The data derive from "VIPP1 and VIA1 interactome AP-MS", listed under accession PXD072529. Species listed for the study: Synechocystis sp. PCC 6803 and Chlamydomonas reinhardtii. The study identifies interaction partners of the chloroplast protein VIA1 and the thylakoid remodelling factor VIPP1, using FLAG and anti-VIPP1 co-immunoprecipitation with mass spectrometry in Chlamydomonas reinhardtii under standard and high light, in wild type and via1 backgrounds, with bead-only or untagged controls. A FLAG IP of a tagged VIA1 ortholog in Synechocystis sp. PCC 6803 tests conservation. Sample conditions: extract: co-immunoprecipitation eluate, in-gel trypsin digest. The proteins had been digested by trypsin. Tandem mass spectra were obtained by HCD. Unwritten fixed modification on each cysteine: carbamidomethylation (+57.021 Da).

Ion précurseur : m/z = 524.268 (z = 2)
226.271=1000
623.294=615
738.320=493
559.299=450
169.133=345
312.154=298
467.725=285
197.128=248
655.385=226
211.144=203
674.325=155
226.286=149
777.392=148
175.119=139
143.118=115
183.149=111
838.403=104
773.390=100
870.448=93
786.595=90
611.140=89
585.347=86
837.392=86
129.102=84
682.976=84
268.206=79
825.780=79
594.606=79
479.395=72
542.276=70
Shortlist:
#1 LPVDPM(ox)FGR - near certain
Calculated mass: 1046.5219 Da
Matched intensity: 49%
Bonds covered: 5 of 8
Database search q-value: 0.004
Organism: Chlamydomonas reinhardtii
Peak identities: 623.294 y5, 738.320 y6, 559.299 y5-CH4SO, 312.154 y5++, 467.725 y8++, 211.144 b2, 674.325 y6-CH4SO, 175.119 y1, 183.149 a2, 773.390 y7-CH4SO, 870.448 y8-CH4SO, 837.392 y7